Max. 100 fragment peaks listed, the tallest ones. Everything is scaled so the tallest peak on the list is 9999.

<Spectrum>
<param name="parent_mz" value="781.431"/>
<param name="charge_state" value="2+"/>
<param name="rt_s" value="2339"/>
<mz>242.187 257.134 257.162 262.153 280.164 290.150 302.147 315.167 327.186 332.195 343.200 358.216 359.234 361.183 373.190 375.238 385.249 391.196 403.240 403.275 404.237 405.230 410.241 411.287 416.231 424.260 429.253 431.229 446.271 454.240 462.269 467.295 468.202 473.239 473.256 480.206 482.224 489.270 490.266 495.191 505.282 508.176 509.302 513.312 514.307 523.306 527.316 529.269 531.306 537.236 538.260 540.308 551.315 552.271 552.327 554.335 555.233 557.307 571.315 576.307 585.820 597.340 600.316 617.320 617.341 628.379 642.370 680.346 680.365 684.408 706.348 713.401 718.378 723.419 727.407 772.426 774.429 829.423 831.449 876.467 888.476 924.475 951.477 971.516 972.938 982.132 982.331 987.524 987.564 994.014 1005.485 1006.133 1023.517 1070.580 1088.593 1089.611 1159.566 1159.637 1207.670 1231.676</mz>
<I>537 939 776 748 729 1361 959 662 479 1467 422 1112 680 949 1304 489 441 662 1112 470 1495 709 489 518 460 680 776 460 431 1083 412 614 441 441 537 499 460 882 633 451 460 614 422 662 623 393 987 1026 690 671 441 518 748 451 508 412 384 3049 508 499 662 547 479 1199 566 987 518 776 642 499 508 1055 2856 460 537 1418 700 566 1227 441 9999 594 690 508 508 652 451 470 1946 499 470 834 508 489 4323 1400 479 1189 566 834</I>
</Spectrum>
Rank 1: ALFAATVGLTQNDIK
How sure: 0.99
Mods: none | Intensity explained: 42% | Bonds covered: 9 of 14 | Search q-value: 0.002 | Neutral mass: 1560.847 Da
Assigned peaks:
242.187 y2-H2O
290.150 int(FAA)
332.195 b3
375.238 a4
391.196 int(FAAT)
403.240 b4
416.231 y7++
489.270 y4
557.307 b6-H2O
571.315 y11-H2O++
617.320 y5
680.365 y13-H2O++
713.401 b8-H2O
718.378 y6
772.426 p-H2O++
831.449 y7
888.476 y8
987.564 y9
1070.580 y10-H2O
1088.593 y10
1159.637 y11

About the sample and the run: The sample is from Caulobacter vibrioides NA1000. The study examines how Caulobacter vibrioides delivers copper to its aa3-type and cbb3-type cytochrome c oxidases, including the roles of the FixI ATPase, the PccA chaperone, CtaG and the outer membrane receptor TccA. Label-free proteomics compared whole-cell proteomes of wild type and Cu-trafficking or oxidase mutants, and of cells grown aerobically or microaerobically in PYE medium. Sample conditions: strain: NA1000; material: whole cells. Cleavage enzyme: trypsin. Note that the instrument was timsTOF Pro.